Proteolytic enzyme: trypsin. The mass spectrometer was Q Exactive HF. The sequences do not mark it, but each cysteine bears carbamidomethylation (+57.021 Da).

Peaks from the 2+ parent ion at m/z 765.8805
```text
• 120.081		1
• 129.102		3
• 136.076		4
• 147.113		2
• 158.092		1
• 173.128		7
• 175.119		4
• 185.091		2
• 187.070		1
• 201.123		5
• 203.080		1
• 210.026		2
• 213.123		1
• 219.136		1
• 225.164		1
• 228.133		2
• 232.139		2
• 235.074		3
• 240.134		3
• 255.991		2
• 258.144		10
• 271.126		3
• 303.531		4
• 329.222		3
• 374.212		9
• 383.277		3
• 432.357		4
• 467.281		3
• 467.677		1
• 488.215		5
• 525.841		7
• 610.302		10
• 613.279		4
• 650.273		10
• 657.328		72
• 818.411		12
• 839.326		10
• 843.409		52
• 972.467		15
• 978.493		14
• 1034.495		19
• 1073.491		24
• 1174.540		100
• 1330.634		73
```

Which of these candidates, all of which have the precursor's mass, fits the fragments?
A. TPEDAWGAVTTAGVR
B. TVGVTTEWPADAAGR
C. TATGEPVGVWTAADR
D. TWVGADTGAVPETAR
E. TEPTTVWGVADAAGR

Answer: B, TVGVTTEWPADAAGR. Matched b and y ions: 1 for A, 11 for B, 2 for C, 1 for D and 3 for E.

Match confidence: 99%
Ion assignments: 175.119 (y1), 232.139 (y2), 374.212 (y4), 657.328 (y7), 843.409 (y8), 972.467 (y9), 1073.491 (y10), 1174.540 (y11), 1330.634 (y13), 201.123 (b2), 258.144 (b3), 158.092 (y1-NH3), 240.134 (b3-H2O), 173.128 (a2), 187.070 (internal AD)